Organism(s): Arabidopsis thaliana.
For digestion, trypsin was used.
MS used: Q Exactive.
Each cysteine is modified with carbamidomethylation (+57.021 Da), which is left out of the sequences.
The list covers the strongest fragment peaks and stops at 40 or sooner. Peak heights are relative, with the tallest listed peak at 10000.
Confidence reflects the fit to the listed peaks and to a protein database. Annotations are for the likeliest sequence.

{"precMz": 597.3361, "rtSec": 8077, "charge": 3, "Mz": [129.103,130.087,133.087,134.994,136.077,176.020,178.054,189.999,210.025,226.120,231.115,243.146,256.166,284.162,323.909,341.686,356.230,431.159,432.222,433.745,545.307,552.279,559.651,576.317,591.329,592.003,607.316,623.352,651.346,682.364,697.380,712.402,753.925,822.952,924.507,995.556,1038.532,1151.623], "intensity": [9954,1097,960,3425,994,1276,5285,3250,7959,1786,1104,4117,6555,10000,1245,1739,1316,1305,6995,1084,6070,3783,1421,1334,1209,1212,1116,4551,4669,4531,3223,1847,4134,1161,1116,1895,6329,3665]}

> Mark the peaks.
y5 = 432.222 | y6 = 545.307 | y7 = 682.364 | y7++ = 341.686 | y9++ = 433.745 | y11 = 1038.532 | y12 = 1151.623 | y12++ = 576.317 | y14++ = 697.380 | y15++ = 753.925 | y17+++ = 559.651 | b3 = 284.162 | b9 = 924.507 | b10 = 995.556 | b12++ = 623.352 | y1-H2O = 129.103 | y1-NH3 = 130.087 | y2-H2O = 243.146 | a3 = 256.166 | precursor-H2O+++ = 591.329 | INK internal = 356.230

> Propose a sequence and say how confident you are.
[Acetyl]-AGLINKIGDALHIGGGNK [very strong, 99%]